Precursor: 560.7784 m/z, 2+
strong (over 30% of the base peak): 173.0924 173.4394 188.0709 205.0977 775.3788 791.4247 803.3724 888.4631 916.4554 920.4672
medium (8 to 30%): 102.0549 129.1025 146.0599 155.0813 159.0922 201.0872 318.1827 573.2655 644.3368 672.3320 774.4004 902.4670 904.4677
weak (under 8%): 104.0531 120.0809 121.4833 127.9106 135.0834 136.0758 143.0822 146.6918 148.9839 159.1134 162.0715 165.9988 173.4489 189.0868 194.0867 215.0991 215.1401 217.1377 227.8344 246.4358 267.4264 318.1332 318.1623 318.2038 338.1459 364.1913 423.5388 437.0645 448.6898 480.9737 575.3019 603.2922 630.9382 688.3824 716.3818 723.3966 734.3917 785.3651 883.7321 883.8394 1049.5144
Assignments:
- 205.0977: y1 +W
- 318.1827: y2 +L
- 791.4247: y6
- 920.4672: y7 +E
- 1049.5144: y8 +E
- 201.0872: b2 +AE
- 573.2655: b5 +ESR
- 672.3320: b6 +V
- 803.3724: b7 +M
- 916.4554: b8 +L
- 774.4004: y6-17
- 785.3651: b7-18
- 173.0924: a2
- 644.3368: a6
- 775.3788: a7
- 888.4631: a8
- 102.0549: E immonium
- 104.0531: M immonium
- 159.0922: W immonium
Best candidate: AEESRVMLW
Probability: 0.99
Precursor error: +3.5 ppm
Bonds covered: 7 of 8
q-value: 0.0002

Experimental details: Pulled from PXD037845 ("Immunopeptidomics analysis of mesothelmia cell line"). The sample comes from Homo sapiens. Undigested sample; no protease applied. Mass spectrometer used: Orbitrap Fusion.